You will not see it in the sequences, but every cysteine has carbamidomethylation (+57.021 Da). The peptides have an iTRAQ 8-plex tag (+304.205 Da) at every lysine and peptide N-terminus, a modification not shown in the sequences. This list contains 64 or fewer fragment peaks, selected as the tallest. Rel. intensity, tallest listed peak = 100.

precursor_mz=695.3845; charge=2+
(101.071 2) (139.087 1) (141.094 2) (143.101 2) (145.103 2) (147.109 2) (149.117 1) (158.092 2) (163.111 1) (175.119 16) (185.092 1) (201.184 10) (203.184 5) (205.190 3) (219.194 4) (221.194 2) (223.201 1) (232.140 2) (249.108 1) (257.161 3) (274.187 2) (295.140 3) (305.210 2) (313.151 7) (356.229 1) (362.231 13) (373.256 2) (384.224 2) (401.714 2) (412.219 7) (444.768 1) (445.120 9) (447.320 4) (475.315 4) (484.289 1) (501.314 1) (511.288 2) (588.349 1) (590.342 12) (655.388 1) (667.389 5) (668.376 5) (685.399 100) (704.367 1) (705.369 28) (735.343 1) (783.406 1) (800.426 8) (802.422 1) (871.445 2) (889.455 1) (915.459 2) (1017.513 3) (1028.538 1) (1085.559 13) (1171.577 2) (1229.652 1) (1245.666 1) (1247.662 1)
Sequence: GLDDPSQVVR [99%]
Chemical formula: C52[13C]7H100N17[15N]O20 | Backbone bonds with an ion: 9 of 9 | Precursor neutral mass: 1388.754 Da | Stretches of unproven order: none
Matched peaks:
101.071 → imm Q
158.092 → y1-17
175.119 → y1
185.092 → int. PS
257.161 → y2-17
274.187 → y2
295.140 → int. PSQ-18
305.210 → whole tag
313.151 → int. PSQ
356.229 → y3-17
362.231 → b1
373.256 → y3
412.219 → int. PSQV
447.320 → a2
475.315 → b2
484.289 → y4-17
501.314 → y4
511.288 → int. PSQVV
588.349 → y5
590.342 → b3
667.389 → y6-18
668.376 → y6-17
685.399 → y6
705.369 → b4
783.406 → y7-17
800.426 → y7
802.422 → b5
871.445 → b6-18
889.455 → b6
915.459 → y8
1017.513 → b7
1028.538 → y9

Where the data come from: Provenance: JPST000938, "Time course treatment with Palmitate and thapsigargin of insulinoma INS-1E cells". The origin of the sample is Rattus rattus. Proteins were cut into peptides with trypsin. How were the spectra acquired? On LTQ Orbitrap Velos, using HCD.